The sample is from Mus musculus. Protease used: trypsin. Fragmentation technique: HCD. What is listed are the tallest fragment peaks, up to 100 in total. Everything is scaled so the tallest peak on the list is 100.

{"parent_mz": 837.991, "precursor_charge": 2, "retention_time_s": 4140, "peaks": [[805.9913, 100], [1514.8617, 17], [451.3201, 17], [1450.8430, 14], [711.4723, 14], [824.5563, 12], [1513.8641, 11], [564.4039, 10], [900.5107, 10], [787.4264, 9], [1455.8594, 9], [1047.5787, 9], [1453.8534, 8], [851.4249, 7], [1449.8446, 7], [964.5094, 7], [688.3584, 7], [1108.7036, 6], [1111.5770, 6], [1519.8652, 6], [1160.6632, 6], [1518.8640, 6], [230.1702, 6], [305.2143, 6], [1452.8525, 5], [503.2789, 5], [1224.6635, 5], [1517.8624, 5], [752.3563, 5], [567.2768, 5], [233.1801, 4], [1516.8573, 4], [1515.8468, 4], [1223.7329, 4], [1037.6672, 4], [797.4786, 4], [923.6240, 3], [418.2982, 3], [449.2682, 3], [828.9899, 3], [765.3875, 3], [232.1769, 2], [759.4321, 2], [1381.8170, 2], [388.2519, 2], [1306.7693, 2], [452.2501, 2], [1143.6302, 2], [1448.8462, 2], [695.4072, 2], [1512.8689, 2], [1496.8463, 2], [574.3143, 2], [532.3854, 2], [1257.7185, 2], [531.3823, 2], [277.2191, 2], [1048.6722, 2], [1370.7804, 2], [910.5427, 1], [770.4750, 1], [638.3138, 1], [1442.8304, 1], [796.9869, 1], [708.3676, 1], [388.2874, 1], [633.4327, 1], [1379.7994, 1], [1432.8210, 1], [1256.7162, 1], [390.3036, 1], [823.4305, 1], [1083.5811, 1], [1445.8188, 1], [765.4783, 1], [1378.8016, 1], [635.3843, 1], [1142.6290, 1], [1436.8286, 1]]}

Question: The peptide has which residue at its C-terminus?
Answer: K (lysine).

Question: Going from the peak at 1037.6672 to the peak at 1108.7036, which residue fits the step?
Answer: The residue matching the gap of 71.0364 is alanine (A), residue mass 71.0371.

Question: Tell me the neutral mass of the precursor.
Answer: It is 1673.967 Da, since (m/z − 1.00728) × 2 gives that value.

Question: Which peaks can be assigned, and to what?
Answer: 305.2143 tag ion, 451.3201 y1, 452.2501 b1, 503.2789 b2-64, 564.4039 y2, 567.2768 b2, 574.3143 b3-64, 638.3138 b3, 688.3584 b4-64, 711.4723 y3, 752.3563 b4, 787.4264 b5-64, 805.9913 parent-64^2, 823.4305 a5, 824.5563 y4, 828.9899 parent-18^2, 851.4249 b5, 900.5107 b6-64, 923.6240 y5, 964.5094 b6, 1037.6672 y6, 1047.5787 b7-64, 1083.5811 a7, 1108.7036 y7, 1111.5770 b7, 1160.6632 b8-64, 1223.7329 y8, 1224.6635 b8

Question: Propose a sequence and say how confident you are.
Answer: [TMTpro]-M[Oxidation]DANVLFLK[TMTpro]
Assignment confidence: 0.99

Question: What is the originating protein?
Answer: Sulfotransferase 4A1 (Sult4a1, P63046), residues 187 to 195.